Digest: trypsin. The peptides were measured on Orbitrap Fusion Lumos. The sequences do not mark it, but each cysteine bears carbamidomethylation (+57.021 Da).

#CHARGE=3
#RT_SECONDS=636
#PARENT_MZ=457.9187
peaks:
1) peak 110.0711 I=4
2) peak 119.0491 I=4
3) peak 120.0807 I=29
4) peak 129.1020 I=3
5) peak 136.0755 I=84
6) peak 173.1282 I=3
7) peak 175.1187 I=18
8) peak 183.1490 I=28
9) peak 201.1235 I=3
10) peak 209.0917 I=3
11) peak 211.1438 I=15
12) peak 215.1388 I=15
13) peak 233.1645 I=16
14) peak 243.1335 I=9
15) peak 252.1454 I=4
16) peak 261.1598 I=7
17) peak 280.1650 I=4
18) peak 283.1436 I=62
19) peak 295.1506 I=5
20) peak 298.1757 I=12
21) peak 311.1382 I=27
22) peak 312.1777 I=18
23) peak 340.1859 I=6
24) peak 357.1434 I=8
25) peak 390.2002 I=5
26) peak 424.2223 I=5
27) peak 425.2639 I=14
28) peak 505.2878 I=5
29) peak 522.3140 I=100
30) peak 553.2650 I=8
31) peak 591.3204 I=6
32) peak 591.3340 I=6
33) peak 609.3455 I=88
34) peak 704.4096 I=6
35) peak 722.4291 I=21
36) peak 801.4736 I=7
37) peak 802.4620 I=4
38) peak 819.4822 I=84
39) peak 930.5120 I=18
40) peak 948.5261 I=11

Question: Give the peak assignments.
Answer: 175.1187 (y(1)), 312.1777 (y(2)), 425.2639 (y(3)), 522.3140 (y(4)), 609.3455 (y(5)), 722.4291 (y(6)), 819.4822 (y(7)), 948.5261 (y(8)), 311.1382 (b(2)), 424.2223 (b(3)), 553.2650 (b(4)), 295.1506 (y(2)-NH3), 505.2878 (y(4)-NH3), 591.3340 (y(5)-H2O), 801.4736 (y(7)-H2O), 802.4620 (y(7)-NH3), 930.5120 (y(8)-H2O), 283.1436 (a(2)), 173.1282 (int(LS-CO)), 183.1490 (int(PL-CO)), 201.1235 (int(LS)), 211.1438 (int(PL)), 215.1388 (int(IE-CO)), 233.1645 (int(FI-CO)), 243.1335 (int(IE)), 261.1598 (int(FI)), 280.1650 (int(PLS-H2O)), 298.1757 (int(PLS)), 340.1859 (int(IEP)), 390.2002 (int(FIE)), 110.0711 (imm(H)), 120.0807 (imm(F)), 136.0755 (imm(Y))

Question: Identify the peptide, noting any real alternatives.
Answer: YFIEPLSPIHR
Confidence: 0.99
Lower-ranked matches: none in contention